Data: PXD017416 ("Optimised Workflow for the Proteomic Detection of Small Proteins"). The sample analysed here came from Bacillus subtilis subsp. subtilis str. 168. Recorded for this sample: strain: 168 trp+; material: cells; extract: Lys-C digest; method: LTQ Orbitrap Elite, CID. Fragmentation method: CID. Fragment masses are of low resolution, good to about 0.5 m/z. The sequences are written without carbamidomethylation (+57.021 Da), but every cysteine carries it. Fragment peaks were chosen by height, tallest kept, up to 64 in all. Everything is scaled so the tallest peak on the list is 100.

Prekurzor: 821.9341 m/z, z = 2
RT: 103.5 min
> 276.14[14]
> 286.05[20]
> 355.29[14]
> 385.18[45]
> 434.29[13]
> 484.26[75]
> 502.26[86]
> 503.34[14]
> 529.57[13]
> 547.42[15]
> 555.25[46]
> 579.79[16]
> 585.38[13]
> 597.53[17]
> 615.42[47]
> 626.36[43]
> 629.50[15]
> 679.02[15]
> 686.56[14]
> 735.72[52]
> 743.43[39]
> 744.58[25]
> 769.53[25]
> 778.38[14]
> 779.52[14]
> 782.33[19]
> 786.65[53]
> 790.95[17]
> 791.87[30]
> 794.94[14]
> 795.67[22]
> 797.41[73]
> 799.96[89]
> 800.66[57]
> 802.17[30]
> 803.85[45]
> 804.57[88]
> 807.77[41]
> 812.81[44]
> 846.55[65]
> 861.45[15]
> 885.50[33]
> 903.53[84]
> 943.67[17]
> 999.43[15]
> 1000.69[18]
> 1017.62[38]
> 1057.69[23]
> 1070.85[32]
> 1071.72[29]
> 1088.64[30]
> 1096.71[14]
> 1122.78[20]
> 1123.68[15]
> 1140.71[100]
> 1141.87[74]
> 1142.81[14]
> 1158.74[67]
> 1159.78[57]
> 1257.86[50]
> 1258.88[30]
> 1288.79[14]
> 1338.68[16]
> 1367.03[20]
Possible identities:
  [+43.0058]-IVVEAANGPTTLEGTK, probability 0.90
Elemental formula: C70H119N19O26
Calculated mass: 1641.8574 Da
Precursor error: -2.3 ppm
Matched intensity: 27%
Cleavages seen: 9 of 15
Protein match: Cryptic catabolic NAD-specific glutamate dehydrogenase GudB (gudB, P50735)
Location: 323-338
Precursor neutral mass: 1641.854 Da
Peaks accounted for: 355.29 is b3 | 434.29 is y4 | 484.26 is b4 | 547.42 is y5 | 555.25 is b5 | 626.36 is b6 | 779.52 is b8-H2O | 797.41 is b8 | 812.81 is p-H2O^2 | 846.55 is y8 | 903.53 is y9 | 1017.62 is y10 | 1088.64 is y11 | 1096.71 is b11 | 1288.79 is y13 | 1338.68 is b13